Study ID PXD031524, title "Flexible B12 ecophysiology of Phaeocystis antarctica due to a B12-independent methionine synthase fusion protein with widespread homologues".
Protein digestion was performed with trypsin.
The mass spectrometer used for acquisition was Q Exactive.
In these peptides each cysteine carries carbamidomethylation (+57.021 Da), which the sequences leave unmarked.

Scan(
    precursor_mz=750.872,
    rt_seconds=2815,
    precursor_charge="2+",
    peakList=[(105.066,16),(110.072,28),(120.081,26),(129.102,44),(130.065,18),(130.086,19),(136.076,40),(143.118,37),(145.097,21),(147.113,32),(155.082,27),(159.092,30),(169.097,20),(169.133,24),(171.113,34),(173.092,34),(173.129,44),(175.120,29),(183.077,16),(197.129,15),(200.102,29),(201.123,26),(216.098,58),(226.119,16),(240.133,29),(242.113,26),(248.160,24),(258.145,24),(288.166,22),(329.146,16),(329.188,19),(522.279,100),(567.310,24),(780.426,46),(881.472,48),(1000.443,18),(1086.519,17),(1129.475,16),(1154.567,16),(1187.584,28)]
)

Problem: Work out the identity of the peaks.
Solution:
| m/z | ion |
|---|---|
| 147.113 | y1 |
| 248.160 | y2 |
| 567.310 | y5 |
| 780.426 | y8 |
| 881.472 | y9 |
| 1154.567 | y11 |
| 173.092 | b2 |
| 129.102 | y1-H2O |
| 130.086 | y1-NH3 |
| 155.082 | b2-H2O |
| 242.113 | b3-H2O |
| 329.146 | b4-H2O |
| 145.097 | a2 |
| 216.098 | int(TGG) |
| 136.076 | imm. Y |
| 159.092 | imm. W |

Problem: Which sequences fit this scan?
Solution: ATSSSWTGGVGYVTK [almost certain]

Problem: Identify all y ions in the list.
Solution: y1, y2, y5, y8, y9 and y11.

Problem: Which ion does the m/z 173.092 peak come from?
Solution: Peak m/z 173.092 -> b2: the first 2 residues (AT), charge 1+.

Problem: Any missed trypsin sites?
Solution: None were missed.